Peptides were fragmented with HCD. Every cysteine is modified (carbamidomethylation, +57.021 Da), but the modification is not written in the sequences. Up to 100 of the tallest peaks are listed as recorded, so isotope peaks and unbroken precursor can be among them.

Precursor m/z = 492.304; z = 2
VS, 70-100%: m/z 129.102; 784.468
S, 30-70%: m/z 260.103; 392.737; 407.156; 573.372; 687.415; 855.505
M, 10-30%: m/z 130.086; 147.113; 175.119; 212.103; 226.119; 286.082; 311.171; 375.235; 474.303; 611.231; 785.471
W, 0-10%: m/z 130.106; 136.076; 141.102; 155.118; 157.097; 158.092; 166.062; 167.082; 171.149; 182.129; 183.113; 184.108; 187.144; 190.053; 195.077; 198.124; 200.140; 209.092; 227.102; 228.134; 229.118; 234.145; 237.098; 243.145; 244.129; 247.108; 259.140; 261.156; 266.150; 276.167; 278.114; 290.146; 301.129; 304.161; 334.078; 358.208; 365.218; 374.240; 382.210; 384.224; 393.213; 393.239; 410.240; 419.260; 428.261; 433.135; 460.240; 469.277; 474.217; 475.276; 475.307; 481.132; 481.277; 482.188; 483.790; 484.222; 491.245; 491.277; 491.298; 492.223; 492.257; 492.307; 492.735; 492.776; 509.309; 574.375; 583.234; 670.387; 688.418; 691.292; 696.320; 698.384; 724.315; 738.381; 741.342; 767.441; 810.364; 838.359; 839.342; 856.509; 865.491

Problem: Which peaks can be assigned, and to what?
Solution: 784.468 = y7; 392.737 = y7++; 687.415 = y6; 855.505 = y8; 573.372 = y5; 474.303 = y4; 212.103 = internal PN; 375.235 = y3; 311.171 = internal PNV; 175.119 = y1; 785.471 = y7 M+1; 200.140 = b2; 492.307 = p++; 410.240 = internal PNVV; 856.509 = y8 M+1; 183.113 = b2-NH3; 393.239 = y7++ M+1; 276.167 = y2; 688.418 = y6 M+1; 182.129 = b2-H2O; 384.224 = y7-NH3++; 767.441 = y7-NH3; 670.387 = y6-NH3; 184.108 = internal PN-CO; 428.261 = y8++; 382.210 = internal APNV; 259.140 = y2-NH3; 475.307 = y4 M+1; 509.309 = internal PNVVV; 574.375 = y5 M+1; 358.208 = y3-NH3; 158.092 = y1-NH3; 483.790 = p-NH3++

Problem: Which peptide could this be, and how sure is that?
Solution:
  KAPNVVVTR: 99%

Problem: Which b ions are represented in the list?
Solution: b2.

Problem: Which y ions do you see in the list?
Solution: y1, y2, y3, y4, y5, y6, y7 and y8.